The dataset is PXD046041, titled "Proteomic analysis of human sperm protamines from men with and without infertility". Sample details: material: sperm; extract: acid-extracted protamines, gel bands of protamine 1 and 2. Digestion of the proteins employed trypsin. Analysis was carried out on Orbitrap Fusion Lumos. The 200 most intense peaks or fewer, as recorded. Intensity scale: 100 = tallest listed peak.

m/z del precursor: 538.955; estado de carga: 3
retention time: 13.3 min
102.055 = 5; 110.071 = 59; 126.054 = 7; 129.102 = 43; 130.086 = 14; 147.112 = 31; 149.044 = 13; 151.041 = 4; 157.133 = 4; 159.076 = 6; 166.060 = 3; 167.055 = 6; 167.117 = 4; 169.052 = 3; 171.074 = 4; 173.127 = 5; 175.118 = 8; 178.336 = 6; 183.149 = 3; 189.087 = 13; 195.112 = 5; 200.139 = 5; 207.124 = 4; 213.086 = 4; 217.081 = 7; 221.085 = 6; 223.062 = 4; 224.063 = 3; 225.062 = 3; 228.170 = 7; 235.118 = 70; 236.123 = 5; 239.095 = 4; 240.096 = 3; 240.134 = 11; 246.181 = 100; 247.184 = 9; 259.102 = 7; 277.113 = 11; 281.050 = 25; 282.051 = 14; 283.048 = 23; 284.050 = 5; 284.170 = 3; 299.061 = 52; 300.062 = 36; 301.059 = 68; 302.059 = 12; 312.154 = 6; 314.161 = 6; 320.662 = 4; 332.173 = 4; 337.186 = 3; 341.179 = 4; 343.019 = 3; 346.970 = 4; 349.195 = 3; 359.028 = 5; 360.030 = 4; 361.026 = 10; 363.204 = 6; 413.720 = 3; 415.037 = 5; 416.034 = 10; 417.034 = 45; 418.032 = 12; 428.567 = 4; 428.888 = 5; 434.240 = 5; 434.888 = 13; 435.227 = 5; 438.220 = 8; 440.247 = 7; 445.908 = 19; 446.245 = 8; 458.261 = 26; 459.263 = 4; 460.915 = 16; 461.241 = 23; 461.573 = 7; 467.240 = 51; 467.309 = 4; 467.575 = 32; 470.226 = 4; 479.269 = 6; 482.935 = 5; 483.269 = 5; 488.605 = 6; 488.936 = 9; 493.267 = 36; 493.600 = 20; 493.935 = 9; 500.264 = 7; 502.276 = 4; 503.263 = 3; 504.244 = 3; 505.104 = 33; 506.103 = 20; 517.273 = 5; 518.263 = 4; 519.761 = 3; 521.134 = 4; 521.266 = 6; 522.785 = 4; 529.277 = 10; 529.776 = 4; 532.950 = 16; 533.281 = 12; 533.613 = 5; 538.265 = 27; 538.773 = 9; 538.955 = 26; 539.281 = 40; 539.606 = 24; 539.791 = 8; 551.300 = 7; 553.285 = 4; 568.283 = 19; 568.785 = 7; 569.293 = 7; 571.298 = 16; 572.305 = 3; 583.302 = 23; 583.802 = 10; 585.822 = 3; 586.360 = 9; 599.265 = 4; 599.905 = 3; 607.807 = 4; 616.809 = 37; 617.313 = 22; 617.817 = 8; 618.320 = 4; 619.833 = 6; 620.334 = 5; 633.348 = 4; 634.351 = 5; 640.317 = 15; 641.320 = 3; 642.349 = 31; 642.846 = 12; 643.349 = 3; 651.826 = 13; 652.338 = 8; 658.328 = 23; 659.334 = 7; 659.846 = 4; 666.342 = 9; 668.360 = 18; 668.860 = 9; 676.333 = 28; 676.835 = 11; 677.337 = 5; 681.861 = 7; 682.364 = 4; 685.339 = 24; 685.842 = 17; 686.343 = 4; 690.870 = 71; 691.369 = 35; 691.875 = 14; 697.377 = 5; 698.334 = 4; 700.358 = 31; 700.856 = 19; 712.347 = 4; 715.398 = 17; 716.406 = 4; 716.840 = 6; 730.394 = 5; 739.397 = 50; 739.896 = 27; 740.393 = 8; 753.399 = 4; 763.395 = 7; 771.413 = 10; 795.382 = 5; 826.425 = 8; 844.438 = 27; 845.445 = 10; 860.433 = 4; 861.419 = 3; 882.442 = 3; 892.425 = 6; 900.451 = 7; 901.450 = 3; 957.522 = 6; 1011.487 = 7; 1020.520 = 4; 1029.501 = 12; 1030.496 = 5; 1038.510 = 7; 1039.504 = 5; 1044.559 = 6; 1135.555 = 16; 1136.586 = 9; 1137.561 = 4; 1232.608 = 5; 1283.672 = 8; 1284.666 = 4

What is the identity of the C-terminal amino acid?
K = lysine.

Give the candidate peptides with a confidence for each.
1. HPPPAASLEEKPDVK	very high

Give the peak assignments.
246.181,y2
690.870,y13²⁺
235.118,b2
110.071,H immonium
739.397,y14²⁺
129.102,y1-H2O
493.267,y14³⁺
691.369,y13²⁺ iso1
147.112,y1
642.349,y12²⁺
676.333,b13-H2O²⁺
739.896,y14²⁺ iso1
844.438,y7
458.261,y4
538.955,parent³⁺
685.339,b13²⁺
658.328,b7
493.600,y14³⁺ iso1
685.842,b13²⁺ iso1
715.398,y6
460.915,y13³⁺
571.298,b6
532.950,parent-H2O³⁺
640.317,b7-H2O
691.875,y13²⁺ iso2
130.086,y1-NH3
642.846,y12²⁺ iso1
1029.501,b10
533.281,parent-H2O³⁺ iso1
240.134,int(PAA)
676.835,b13-H2O²⁺ iso1
771.413,b8
845.445,y7 iso1
586.360,y5
247.184,y2 iso1
493.935,y14³⁺ iso2
1283.672,y12
826.425,y7-H2O
740.393,y14²⁺ iso2
1011.487,b10-H2O
569.293,int(PAASLE)
659.334,b7 iso1
228.170,y2-H2O
900.451,b9
500.264,b5
440.247,y4-H2O
681.861,y13-H2O²⁺
314.161,b3-H2O
957.522,y8
479.269,y8²⁺
1044.559,y9
363.204,int(PPPA)
312.154,int(PDV)
159.076,int(AS)
533.613,parent-H2O³⁺ iso2
730.394,y14-H2O²⁺
434.240,int(PPPAA)
195.112,int(PP)
102.055,E immonium
1030.496,b10 iso1
677.337,b13-H2O²⁺ iso2
236.123,b2 iso1
716.406,y6 iso1
213.086,int(PD)
753.399,b8-H2O
686.343,b13²⁺ iso2
207.124,a2
682.364,y13-H2O²⁺ iso1
341.179,int(KPD)
320.662,b7-H2O²⁺
1284.666,y12 iso1
167.117,int(PP-CO)
459.263,y4 iso1
522.785,y9²⁺
332.173,b3
470.226,int(EKPD)
553.285,b6-H2O
428.567,y12³⁺
901.450,b9 iso1
643.349,y12²⁺ iso2
641.320,b7-H2O iso1
413.720,y7-H2O²⁺
882.442,b9-H2O
572.305,b6 iso1
337.186,int(PPAA)
349.195,y6-H2O²⁺